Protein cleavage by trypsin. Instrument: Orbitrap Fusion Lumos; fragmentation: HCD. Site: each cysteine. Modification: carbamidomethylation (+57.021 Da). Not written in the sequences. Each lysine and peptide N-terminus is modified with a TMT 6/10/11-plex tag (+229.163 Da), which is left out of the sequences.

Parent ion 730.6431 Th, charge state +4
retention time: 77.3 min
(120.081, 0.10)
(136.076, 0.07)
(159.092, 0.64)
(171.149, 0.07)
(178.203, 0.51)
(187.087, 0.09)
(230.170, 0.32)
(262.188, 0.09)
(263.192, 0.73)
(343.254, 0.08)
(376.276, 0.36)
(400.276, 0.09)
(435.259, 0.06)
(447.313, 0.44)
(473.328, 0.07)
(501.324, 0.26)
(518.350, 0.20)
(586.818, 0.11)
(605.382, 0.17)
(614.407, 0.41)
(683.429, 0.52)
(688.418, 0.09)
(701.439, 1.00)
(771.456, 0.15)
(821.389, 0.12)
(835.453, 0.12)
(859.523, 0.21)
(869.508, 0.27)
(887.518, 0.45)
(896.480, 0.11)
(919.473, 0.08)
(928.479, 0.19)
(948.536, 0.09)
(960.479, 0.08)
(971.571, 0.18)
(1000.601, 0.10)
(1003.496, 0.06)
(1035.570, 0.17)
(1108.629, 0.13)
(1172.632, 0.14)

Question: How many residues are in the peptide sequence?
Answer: Residues: 23.

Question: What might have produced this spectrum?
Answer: GLTLSWIGDGNNILHSIM(ox)M(ox)SAAK (0.99)

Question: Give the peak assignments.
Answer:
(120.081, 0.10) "unassigned"
(136.076, 0.07) "unassigned"
(159.092, 0.64) "Imm-W"
(171.149, 0.07) "unassigned"
(178.203, 0.51) "unassigned"
(187.087, 0.09) "unassigned"
(230.170, 0.32) "intact tag"
(262.188, 0.09) "unassigned"
(263.192, 0.73) "unassigned"
(343.254, 0.08) "unassigned"
(376.276, 0.36) "y1"
(400.276, 0.09) "b2"
(435.259, 0.06) "unassigned"
(447.313, 0.44) "y2"
(473.328, 0.07) "a3"
(501.324, 0.26) "b3"
(518.350, 0.20) "y3"
(586.818, 0.11) "unassigned"
(605.382, 0.17) "y4"
(614.407, 0.41) "b4"
(683.429, 0.52) "b5-H2O"
(688.418, 0.09) "y5-CH4SO"
(701.439, 1.00) "b5"
(771.456, 0.15) "unassigned"
(821.389, 0.12) "unassigned"
(835.453, 0.12) "y6-CH4SO"
(859.523, 0.21) "a6"
(869.508, 0.27) "b6-H2O"
(887.518, 0.45) "b6"
(896.480, 0.11) "unassigned"
(919.473, 0.08) "unassigned"
(928.479, 0.19) "y16-CH4SO(2+)"
(948.536, 0.09) "y7-CH4SO"
(960.479, 0.08) "y16(2+)"
(971.571, 0.18) "unassigned"
(1000.601, 0.10) "b7"
(1003.496, 0.06) "unassigned"
(1035.570, 0.17) "y8-CH4SO"
(1108.629, 0.13) "unassigned"
(1172.632, 0.14) "y9-CH4SO"

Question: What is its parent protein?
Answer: Ornithine transcarbamylase, mitochondrial (Otc, P11725), residues 188 to 210.

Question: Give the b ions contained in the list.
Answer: b2, b3, b4, b5, b6 and b7.

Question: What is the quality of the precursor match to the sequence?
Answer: By calculation the m/z is 730.6423, which means an error of +1.1 ppm.